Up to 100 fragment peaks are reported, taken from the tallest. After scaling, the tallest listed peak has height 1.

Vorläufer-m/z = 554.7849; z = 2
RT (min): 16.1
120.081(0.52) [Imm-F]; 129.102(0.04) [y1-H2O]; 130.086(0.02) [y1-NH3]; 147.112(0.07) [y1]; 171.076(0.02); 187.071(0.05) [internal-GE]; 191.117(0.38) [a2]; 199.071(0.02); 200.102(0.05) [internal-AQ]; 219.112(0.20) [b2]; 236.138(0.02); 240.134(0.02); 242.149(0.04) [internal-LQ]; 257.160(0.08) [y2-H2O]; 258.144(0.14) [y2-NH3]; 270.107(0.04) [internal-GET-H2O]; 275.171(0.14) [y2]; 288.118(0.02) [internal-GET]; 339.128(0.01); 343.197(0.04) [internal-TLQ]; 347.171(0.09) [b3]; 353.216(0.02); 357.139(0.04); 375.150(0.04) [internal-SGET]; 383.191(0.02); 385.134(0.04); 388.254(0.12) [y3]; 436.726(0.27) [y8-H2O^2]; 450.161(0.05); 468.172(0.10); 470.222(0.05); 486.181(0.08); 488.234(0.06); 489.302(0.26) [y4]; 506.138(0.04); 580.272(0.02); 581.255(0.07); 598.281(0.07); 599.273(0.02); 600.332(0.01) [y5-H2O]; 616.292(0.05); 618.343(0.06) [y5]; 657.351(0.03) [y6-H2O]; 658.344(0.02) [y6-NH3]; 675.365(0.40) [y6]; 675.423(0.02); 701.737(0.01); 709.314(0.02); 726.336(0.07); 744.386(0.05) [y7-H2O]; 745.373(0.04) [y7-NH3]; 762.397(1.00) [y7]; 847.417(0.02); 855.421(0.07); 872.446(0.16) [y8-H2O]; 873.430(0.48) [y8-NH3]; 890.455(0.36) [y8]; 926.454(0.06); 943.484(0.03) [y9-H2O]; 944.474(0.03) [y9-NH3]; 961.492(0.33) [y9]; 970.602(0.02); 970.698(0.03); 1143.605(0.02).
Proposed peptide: FAQSGETLQK, firm
Formula: C48H77N13O17 | Theoretical neutral mass: 1107.5560 Da | Intensity explained: 83% | Backbone bonds with an ion: 9 of 9 | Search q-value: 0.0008 | Protein match: Ubiquitin carboxyl-terminal hydrolase (SS50377_13888, V6LMI8) | Precursor neutral mass: 1107.555 Da

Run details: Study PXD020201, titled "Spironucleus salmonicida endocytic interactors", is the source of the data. organism=Spironucleus salmonicida. Recorded for this sample: extract: native anti-HA co-immunoprecipitation eluate. Digestion enzyme: trypsin. MS used: Orbitrap Fusion Lumos.